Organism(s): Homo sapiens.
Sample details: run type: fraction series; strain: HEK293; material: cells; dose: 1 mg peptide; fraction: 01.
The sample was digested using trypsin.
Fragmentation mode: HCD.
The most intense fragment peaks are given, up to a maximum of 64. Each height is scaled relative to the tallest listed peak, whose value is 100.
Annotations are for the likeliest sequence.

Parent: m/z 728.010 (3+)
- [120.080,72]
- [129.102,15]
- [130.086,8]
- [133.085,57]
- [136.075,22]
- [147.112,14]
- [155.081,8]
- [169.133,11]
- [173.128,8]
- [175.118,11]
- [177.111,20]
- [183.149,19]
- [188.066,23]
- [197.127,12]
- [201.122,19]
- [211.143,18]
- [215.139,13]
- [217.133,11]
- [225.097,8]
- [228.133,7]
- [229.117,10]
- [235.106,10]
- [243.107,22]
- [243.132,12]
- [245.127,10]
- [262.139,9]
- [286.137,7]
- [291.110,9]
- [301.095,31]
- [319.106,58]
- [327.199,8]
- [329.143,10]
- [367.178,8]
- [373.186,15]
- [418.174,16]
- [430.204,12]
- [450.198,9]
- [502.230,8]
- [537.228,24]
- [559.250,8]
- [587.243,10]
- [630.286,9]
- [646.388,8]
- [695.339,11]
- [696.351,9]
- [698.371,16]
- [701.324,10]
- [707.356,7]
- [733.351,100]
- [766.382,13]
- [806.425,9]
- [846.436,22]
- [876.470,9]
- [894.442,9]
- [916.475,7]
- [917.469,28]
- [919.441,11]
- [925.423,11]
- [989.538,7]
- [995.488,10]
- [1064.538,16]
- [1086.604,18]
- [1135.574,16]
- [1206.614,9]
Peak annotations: 147.112 -> y1, 262.139 -> y2, 450.198 -> y4, 537.228 -> y5, 733.351 -> y7, 367.178 -> y7++, 846.436 -> y8, 917.469 -> y9, 1064.538 -> y10, 1135.574 -> y11, 1206.614 -> y12, 188.066 -> b2, 319.106 -> b3, 418.174 -> b4, 129.102 -> y1-H2O, 130.086 -> y1-NH3, 301.095 -> b3-H2O, 291.110 -> a3, 155.081 -> int. GP, 169.133 -> int. PV-CO, 183.149 -> int. LP-CO, 197.127 -> int. PV, 211.143 -> int. LP, 217.133 -> int. PF-CO, 245.127 -> int. PF, 329.143 -> int. QEA, 373.186 -> int. PFQ, 430.204 -> int. GPFQ, 502.230 -> int. PFQE, 587.243 -> int. PVSGMD, 120.080 -> immonium F
Proposed sequence: (carb)-GSMVGPFQEAAFALPVSGMDK [secure]
Chemical formula: C96H148N24O30S2 | Theoretical neutral mass: 2181.0235 Da | Protein match: Peptidyl-prolyl cis-trans isomerase NIMA-interacting 4 (PIN4, Q9Y237) | Species: Homo sapiens | Observed mass: 2181.008 Da | Order not shown by the fragments: G1-S2, G5-E9, P15-V16, G18-M19